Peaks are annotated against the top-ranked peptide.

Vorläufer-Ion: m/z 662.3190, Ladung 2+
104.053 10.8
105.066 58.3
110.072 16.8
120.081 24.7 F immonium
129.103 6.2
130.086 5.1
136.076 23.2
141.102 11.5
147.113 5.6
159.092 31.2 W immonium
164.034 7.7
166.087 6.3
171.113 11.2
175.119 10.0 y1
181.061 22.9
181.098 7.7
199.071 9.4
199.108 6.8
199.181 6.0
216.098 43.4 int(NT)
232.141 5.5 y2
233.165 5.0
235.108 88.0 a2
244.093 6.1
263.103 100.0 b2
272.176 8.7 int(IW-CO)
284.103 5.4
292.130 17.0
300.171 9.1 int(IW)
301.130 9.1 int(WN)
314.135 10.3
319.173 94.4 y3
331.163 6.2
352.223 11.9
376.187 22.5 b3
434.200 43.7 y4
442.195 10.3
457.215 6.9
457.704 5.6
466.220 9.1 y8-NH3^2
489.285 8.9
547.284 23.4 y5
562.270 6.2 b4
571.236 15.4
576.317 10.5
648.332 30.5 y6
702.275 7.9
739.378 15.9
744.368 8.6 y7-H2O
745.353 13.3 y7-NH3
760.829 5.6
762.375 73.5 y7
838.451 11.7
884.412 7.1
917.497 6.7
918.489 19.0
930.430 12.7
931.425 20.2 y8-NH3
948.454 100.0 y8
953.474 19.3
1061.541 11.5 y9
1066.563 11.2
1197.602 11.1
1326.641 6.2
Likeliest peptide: DFIWNTLN(deam)SGR, very high, 99%
Formula: C59H86N16O19; Theoretical neutral mass: 1322.6255 Da; Matched intensity: 63%; Cleavages seen: 9 of 10; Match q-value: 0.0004; Protein match: Citrate synthase (CS, A0A8V1A0Y3); Taxon: Gallus gallus; Neutral mass: 1322.623 Da; Residues whose order the peaks leave open: D1-F2

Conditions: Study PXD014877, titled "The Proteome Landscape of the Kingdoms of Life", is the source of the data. The enzyme used for digestion was trypsin. MS2 spectra: HCD, acquired on Q Exactive.